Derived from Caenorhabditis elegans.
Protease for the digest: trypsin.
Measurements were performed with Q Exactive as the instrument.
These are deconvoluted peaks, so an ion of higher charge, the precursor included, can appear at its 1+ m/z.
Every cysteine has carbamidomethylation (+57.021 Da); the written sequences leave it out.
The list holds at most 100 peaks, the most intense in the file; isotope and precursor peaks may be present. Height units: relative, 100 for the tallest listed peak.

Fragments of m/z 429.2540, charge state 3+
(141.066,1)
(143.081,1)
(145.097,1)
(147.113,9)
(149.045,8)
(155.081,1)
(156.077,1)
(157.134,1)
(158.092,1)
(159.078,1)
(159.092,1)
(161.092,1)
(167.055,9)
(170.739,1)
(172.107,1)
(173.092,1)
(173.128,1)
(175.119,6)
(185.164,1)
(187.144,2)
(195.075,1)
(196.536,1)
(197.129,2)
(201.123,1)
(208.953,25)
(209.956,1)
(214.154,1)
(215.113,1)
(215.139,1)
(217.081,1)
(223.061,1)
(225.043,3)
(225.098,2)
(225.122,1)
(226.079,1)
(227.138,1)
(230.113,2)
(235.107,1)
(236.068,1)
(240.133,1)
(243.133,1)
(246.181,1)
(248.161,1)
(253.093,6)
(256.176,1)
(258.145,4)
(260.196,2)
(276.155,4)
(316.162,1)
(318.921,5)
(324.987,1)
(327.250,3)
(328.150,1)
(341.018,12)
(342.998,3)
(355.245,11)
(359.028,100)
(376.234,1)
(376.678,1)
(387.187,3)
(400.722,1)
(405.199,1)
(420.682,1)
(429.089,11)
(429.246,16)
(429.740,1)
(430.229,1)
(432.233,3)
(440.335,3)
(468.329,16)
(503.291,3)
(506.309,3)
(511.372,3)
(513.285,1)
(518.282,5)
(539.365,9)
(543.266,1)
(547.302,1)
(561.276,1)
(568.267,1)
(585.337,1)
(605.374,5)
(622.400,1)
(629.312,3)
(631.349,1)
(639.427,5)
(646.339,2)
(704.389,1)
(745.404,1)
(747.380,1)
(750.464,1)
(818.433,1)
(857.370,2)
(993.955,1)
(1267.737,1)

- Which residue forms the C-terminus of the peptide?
  K, that is, lysine.

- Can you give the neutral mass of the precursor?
  M = (m/z − 1.00728) × 3 = 1284.740 Da.

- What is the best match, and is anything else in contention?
  RVVLATQLEEK
Match confidence: secure, 99%

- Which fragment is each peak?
  y1 147.113; b2 256.176; y2-H2O 258.145; y2 276.155; a3 327.250; b3 355.245; y3-H2O 387.187; y3 405.199; a4 440.335; b4 468.329; a5 511.372; y4 518.282; b5 539.365; b6-H2O 622.400; y5-NH3 629.312; y5 646.339; y6 747.380; b7-H2O 750.464